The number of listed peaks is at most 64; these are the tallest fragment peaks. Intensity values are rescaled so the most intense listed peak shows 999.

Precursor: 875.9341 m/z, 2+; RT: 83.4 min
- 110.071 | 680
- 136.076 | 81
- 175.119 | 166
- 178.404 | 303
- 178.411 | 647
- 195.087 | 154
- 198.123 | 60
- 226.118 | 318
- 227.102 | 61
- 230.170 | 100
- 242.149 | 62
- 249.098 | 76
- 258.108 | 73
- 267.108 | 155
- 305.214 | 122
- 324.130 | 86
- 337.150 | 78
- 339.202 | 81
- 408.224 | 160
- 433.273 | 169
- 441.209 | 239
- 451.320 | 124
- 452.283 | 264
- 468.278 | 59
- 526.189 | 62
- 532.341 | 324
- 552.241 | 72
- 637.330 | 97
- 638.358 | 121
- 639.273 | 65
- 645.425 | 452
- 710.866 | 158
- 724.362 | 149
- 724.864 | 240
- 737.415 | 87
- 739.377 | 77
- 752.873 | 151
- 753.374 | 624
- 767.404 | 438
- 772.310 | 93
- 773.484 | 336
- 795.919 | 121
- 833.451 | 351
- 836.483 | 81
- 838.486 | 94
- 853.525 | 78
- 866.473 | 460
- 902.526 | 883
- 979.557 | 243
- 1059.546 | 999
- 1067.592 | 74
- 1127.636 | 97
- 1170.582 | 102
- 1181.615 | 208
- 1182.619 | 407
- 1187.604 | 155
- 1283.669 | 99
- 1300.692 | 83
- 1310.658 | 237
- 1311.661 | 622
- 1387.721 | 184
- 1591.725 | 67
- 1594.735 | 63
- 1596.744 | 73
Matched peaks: Imm-H 110.071 | b4+ 866.473 | b3+ 767.404 | b1+ 452.283 | b5+ 979.557 | b9++ isotope 724.864 | y4+ 441.209 | b8+ 1310.658 | b7+ 1181.615 | b10++ 752.873 | b9++ 724.362 | cleaved tag 305.214 | b2+ 638.358 | y7+ 772.310 | int EHG 324.130 | y5-H2O+ 552.241
Best match: [TMTpro]-FWEVISDEHGID (almost certain, 99%)
Modified residues: a TMTpro tag on the N-terminus
Chemical formula: C74[13C]7H116N16[15N]2O25
Error: +0.1 ppm
Neutral mass: 1749.854 Da
Termini: one end was not made by the enzyme
Residues whose order the peaks leave open: S6-D7, I11-D12

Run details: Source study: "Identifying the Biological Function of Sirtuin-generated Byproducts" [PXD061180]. Derived from Homo sapiens. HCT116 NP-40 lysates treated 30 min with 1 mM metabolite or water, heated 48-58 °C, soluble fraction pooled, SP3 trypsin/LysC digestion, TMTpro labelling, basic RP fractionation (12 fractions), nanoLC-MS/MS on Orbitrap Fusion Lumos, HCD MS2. Digestion protease: trypsin. Instrument and fragmentation method: Orbitrap Fusion Lumos, HCD.